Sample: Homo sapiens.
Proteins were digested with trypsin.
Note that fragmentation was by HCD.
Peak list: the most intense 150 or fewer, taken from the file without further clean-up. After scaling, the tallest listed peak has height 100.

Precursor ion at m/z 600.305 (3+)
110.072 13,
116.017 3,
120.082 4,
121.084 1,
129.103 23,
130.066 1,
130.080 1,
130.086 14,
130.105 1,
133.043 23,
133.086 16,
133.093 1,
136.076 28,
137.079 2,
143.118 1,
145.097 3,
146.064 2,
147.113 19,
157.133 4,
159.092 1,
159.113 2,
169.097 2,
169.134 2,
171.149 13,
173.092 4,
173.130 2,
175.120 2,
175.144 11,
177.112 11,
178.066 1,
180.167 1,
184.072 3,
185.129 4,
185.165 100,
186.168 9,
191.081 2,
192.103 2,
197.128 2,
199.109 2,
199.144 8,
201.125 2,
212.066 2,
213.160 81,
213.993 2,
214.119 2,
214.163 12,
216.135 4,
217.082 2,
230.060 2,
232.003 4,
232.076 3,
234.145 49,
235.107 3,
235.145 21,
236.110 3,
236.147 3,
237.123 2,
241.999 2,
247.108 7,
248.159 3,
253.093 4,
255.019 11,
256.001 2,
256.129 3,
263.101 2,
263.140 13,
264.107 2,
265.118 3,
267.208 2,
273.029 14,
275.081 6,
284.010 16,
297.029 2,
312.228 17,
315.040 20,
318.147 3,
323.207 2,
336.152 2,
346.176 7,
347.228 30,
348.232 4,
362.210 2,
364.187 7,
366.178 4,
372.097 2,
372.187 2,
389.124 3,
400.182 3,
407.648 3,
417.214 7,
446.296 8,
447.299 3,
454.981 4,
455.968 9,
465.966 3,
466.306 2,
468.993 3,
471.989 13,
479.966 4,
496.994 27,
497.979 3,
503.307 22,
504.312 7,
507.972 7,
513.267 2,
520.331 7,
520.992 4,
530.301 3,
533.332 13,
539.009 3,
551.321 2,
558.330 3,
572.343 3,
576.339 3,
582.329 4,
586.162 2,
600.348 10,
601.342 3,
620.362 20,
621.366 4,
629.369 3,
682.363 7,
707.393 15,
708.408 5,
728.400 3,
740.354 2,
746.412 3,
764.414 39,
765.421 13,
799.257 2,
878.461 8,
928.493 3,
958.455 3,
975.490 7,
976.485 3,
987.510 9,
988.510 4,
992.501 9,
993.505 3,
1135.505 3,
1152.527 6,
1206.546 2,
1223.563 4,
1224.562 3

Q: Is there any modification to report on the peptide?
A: Yes, this peptide carries carbamidomethylation on C7.

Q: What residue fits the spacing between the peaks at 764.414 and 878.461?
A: Observed difference: 114.047. Matching residue: asparagine (N). Residue mass: 114.043.

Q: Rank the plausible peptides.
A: IVVYTAC(cam)NNGSSSVISK
How sure: very high, 99%
Alternatives: none

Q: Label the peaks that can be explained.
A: y_1+ 147.113; y_2+ 234.145; y_3+ 347.228; y_4+ 446.296; y_5+ 533.332; y_6+ 620.362; y_7+ 707.393; y_8+ 764.414; y_9+ 878.461; y_10+ 992.501; y_11+ 1152.527; y_12+ 1223.563; b_2+ 213.160; b_3+ 312.228; b_5+ 576.339; y_1-H2O+ 129.103; y_1-NH3+ 130.086; y_2-H2O+ 216.135; y_11-NH3+ 1135.505; y_12-NH3+ 1206.546; b_5-H2O+ 558.330; b_6-H2O+ 629.369; a_2+ 185.165; int TA-CO 145.097; int VV-CO 171.149; int TA 173.092; int IS-CO 173.130; int VV 199.144; int IS 201.125; int AC(cam) 232.076; int VY-CO 235.145; int YT-CO 237.123; int YT-H2O 247.108; int VY 263.140; int YT 265.118; int C(cam)N 275.081; int VYT-H2O 346.176; int VVY 362.210; int VYT 364.187; int C(cam)NN 389.124; imm C(cam) 133.043; imm Y 136.076; imm Y iso1 137.079; a_2+ iso1 186.168; b_2+ iso1 214.163; int VY-CO iso1 236.147; y_3+ iso1 348.232; y_4+ iso1 447.299; y_6+ iso1 621.366; y_8+ iso1 765.421; y_10+ iso1 993.505; y_12+ iso1 1224.562

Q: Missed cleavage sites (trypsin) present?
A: None.